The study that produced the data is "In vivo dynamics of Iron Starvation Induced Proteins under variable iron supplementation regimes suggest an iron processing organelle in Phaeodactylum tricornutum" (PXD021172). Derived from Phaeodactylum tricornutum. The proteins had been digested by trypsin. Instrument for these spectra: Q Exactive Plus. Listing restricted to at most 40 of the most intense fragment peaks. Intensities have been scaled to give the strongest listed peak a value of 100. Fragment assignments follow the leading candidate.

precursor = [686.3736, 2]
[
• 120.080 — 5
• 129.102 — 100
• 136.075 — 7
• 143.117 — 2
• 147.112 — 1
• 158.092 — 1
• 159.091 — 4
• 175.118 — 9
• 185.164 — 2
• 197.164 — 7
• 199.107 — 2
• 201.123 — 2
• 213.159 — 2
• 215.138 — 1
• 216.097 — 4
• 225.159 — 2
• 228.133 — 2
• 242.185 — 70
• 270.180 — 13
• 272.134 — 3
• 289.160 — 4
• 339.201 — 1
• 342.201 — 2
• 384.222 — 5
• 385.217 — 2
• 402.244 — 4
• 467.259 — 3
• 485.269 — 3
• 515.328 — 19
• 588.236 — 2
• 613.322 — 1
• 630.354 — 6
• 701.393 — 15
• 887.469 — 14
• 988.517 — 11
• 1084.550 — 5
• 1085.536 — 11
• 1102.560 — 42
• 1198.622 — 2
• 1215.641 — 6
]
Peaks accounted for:
129.10	a1
242.19	a2
1102.56	y9
515.33	y4
701.39	y6
887.47	y7
270.18	b2
1085.54	y9-NH3
988.52	y8
175.12	y1
1215.64	y10
630.35	y5
384.22	b3
1084.55	y9-H2O
402.24	y3
159.09	W immonium
216.10	NT internal
289.16	y2
272.13	y2-NH3
467.26	b4-H2O
485.27	b4
228.13	IN internal
1198.62	y10-NH3
385.22	y3-NH3
342.20	DII internal
613.32	y5-NH3
158.09	y1-NH3
Possible peptides:
  (+57.02)-VINTWADIINR (prob. 75%)
  another sequence or form (prob. 25%)
Observed mass: 1370.733 Da